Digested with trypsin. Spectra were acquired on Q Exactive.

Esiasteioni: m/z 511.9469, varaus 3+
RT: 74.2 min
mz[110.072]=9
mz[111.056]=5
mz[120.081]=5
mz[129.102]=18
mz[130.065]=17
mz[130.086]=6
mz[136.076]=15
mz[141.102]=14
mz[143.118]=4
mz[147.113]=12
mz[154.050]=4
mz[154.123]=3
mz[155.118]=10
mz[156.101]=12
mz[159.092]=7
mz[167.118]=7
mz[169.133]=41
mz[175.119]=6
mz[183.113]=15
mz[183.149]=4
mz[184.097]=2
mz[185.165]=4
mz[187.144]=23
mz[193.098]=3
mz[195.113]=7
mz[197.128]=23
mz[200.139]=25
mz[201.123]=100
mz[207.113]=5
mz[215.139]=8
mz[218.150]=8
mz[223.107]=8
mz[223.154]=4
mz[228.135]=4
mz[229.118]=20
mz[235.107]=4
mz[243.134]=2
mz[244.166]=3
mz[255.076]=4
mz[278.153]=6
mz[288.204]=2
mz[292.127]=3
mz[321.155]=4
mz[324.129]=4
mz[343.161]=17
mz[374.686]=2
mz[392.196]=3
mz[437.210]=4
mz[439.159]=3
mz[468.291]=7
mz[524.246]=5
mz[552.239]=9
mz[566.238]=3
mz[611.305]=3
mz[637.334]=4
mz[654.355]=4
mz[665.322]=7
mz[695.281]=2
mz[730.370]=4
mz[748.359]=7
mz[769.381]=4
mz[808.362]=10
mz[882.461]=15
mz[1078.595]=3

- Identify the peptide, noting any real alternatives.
  1) DINIPVIDADHIAK: very high

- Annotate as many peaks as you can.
  110.07: immonium H
129.10: y1-H2O
130.09: y1-NH3
147.11: y1
200.14: y2-H2O
201.12: a2
218.15: y2
229.12: b2
324.13: int(ADH)
343.16: b3
439.16: int(DADH)
468.29: y4
611.31: int(PVIDAD)
637.33: y6-NH3
654.36: y6
769.38: y7
882.46: y8
1078.60: y10

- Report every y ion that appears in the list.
  y1, y2, y4, y6, y7, y8 and y10.

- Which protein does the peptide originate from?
  Dephospho-CoA kinase (coaE, A0A0B6ARX8), residues 24 to 37.